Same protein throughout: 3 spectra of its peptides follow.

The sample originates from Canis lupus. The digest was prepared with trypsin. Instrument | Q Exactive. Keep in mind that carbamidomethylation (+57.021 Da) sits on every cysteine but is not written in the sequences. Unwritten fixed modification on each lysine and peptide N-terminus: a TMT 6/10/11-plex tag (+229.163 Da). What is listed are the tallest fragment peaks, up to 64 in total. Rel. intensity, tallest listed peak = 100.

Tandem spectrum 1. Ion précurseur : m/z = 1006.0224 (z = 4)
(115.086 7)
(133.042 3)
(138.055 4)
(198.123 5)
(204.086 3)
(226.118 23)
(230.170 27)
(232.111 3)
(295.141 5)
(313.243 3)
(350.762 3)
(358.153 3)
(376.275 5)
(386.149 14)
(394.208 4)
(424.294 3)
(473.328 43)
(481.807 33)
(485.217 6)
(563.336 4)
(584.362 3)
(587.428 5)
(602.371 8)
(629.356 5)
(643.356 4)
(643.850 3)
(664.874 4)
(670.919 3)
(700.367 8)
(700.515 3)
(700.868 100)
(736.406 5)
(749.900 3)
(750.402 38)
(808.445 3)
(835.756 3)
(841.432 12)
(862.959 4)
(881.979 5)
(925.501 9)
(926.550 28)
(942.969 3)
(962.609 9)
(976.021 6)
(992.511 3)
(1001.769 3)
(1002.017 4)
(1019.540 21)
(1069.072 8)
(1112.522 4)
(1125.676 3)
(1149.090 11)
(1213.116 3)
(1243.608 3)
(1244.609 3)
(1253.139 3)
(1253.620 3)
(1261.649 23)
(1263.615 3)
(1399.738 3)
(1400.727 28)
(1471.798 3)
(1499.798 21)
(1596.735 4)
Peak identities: 376.275 y1 +K | 473.328 y2 +P | 602.371 y3 +E | 926.550 y6 +PQV | 670.919 y8^2+ +GK | 808.445 y10^2+ +DC | 881.979 y11^2+ +F | 925.501 y12^2+ +S | 976.021 y13^2+ +T | 1019.540 y14^2+ +S | 1069.072 y15^2+ +V | 1149.090 y16^2+ +C | 1213.116 y17^2+ +Q | 1261.649 y18^2+ +P | 841.432 y18^3+ | 587.428 b1 +K | 700.515 b2 +L | 350.762 b2^2+ | 424.294 b3^2+ +F | 962.609 b4 +D | 481.807 b4^2+ | 1125.676 b5 +Y | 563.336 b5^2+ | 643.356 b6^2+ +C | 1400.727 b7 +D | 700.868 b7^2+ | 1499.798 b8 +V | 750.402 b8^2+ | 862.959 b10^2+ +PQ | 942.969 b11^2+ +C | 992.511 b12^2+ +V | 584.362 y3-18 | 1253.139 y18-17^2+ | 1471.798 a8 | 1001.769 p-17^4+ | 198.123 int PQ-28 | 226.118 int PQ | 386.149 int PQC | 485.217 int VPQC | 133.042 imm(C(cam)) | 230.170 tag ion | 1002.017 p-17^4+ iso1
Peptide: KLFDYCDVPQCVSTSFDCGKPQVEPK, very strong, 99%

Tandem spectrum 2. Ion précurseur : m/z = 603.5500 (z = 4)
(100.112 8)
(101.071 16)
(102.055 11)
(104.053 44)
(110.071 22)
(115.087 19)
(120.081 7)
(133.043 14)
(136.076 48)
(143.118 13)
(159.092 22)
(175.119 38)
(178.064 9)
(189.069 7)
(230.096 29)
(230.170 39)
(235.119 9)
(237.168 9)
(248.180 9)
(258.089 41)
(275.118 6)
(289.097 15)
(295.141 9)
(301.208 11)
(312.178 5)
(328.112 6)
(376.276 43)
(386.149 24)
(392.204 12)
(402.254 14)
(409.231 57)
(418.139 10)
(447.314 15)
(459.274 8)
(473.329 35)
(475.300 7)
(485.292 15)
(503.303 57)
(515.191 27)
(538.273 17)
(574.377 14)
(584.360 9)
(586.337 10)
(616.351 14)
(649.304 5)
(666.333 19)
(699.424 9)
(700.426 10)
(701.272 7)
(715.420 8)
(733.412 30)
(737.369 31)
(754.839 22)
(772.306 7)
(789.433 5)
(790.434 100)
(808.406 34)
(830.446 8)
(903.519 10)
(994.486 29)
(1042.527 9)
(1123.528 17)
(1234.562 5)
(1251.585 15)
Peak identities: 175.119 y1 +R | 312.178 y2 +H | 409.231 y3 +P | 538.273 y4 +E | 666.333 y5 +Q | 737.369 y6 +A | 808.406 y7 +A | 994.486 y8 +W | 1123.528 y9 +E | 1251.585 y10 +Q | 754.839 y12^2+ +PC | 301.208 b1 +A | 402.254 b2 +T | 503.303 b3 +T | 733.412 b5 +VM | 790.434 b6 +G | 903.519 b7 +I | 392.204 y3-17 | 649.304 y5-17 | 1234.562 y10-17 | 485.292 b3-18 | 584.360 b4-18 | 189.069 int MG | 230.096 int PC-28 | 235.119 int PH | 258.089 int PC | 289.097 int CQ | 386.149 int PCQ | 418.139 int CQE | 515.191 int PCQE | 701.272 int PCQEW | 772.306 int PCQEWA | 101.071 imm(Q) | 102.055 imm(E) | 104.053 imm(M) | 110.071 imm(H) | 133.043 imm(C(cam)) | 159.092 imm(W) | 230.170 tag ion
Peptide: ATTVMGIPCQEWAAQEPHR, very strong, 99%

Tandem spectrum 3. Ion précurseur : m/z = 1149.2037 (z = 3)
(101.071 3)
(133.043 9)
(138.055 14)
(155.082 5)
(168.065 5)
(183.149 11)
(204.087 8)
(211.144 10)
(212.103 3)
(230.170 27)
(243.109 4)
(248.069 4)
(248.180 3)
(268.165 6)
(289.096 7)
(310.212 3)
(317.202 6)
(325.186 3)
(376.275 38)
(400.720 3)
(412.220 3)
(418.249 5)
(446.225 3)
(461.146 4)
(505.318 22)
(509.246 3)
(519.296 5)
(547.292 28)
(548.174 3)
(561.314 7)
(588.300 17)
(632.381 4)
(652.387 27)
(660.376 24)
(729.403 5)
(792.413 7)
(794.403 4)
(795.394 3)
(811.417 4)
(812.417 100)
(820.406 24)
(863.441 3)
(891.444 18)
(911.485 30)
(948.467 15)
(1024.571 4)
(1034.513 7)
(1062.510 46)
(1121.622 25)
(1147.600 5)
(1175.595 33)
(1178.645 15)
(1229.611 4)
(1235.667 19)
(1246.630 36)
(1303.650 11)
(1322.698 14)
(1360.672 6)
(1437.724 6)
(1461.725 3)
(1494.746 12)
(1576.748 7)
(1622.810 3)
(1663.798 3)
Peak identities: 376.275 y1 +K | 505.318 y2 +E | 652.387 y3 +F | 812.417 y4 +C | 911.485 y5 +V | 1024.571 y6 +L | 1121.622 y7 +P | 561.314 y7^2+ | 1178.645 y8 +G | 1235.667 y9 +G | 1322.698 y10 +S | 1437.724 y11 +D | 1494.746 y12 +G | 1622.810 y13 +Q | 317.202 b1 +S | 418.249 b2 +T | 547.292 b3 +E | 660.376 b4 +L | 820.406 b5 +C | 891.444 b6 +A | 948.467 b7 +G | 1062.510 b8 +N | 1175.595 b9 +L | 1246.630 b10 +A | 1303.650 b11 +G | 1360.672 b12 +G | 1461.725 b13 +T | 1576.748 b14 +D | 794.403 y4-18 | 795.394 y4-17 | 1229.611 b10-17 | 519.296 a3 | 632.381 a4 | 792.413 a5 | 1034.513 a8 | 1147.600 a9 | 155.082 int GP | 183.149 int PL-28 | 211.144 int PL | 212.103 int GGP | 243.109 int AGN | 248.069 int SC | 268.165 int GPL | 289.096 int CQ | 310.212 int PLV | 325.186 int GGPL | 461.146 int CQGD | 101.071 imm(Q) | 133.043 imm(C(cam)) | 230.170 tag ion
Peptide: STELCAGNLAGGTDSCQGDSGGPLVCFEK, very strong, 99%

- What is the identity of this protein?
  Plasminogen (PLG, P80009).

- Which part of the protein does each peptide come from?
  ATTVMGIPCQEWAAQEPHR (17-35), KLFDYCDVPQCVSTSFDCGKPQVEPK (73-98), STELCAGNLAGGTDSCQGDSGGPLVCFEK (264-292).

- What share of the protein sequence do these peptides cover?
  The covered part amounts to 74 of 333 residues (22%).